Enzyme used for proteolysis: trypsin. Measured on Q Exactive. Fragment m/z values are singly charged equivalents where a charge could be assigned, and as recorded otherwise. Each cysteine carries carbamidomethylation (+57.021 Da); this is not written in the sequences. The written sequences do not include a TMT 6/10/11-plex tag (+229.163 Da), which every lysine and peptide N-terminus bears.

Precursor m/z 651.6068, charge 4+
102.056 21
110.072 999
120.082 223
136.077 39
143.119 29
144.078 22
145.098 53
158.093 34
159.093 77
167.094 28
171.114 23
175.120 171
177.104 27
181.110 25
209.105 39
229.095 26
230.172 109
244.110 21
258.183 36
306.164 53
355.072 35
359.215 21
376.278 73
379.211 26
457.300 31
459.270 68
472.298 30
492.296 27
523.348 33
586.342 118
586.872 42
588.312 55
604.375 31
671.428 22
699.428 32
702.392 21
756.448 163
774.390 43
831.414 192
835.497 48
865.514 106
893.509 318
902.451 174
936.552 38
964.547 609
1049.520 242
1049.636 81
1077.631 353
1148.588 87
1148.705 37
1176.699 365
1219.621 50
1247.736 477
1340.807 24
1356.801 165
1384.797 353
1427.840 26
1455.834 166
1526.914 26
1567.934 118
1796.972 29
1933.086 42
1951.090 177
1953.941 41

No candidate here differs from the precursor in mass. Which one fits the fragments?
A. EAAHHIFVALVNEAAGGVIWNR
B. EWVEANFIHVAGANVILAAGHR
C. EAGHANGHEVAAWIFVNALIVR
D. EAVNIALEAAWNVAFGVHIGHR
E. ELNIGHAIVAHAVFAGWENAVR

E, i.e. ELNIGHAIVAHAVFAGWENAVR.

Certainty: 0.99
Assignments: 110.072 Imm-H, 964.547 b7+, 1247.736 b10+, 1176.699 b9+, 1077.631 b8+, 1384.797 b11+, 893.509 b6+, 1049.520 y9+, 120.082 Imm-F, 831.414 y7+, 902.451 y8+, 175.120 y1+, 1455.834 b12+, 1356.801 a11+, 756.448 b5+, 586.342 b3+, 230.172 intact tag, 865.514 a6+, 1148.588 y10+, 1049.636 a8+, 159.093 Imm-W, 459.270 y4+, 588.312 y5+, 1219.621 y11+, 774.390 y6+, 209.105 internal-HA, 936.552 a7+, 1148.705 a9+, 158.093 y1-NH3+, 699.428 b4+, 472.298 b2+, 143.119 internal-IG-CO, 379.211 internal-IGHA, 1427.840 a12+, 181.110 internal-HA-CO, 171.114 internal-IG, 671.428 a4+, 359.215 b1+, 102.056 Imm-E, 244.110 internal-GW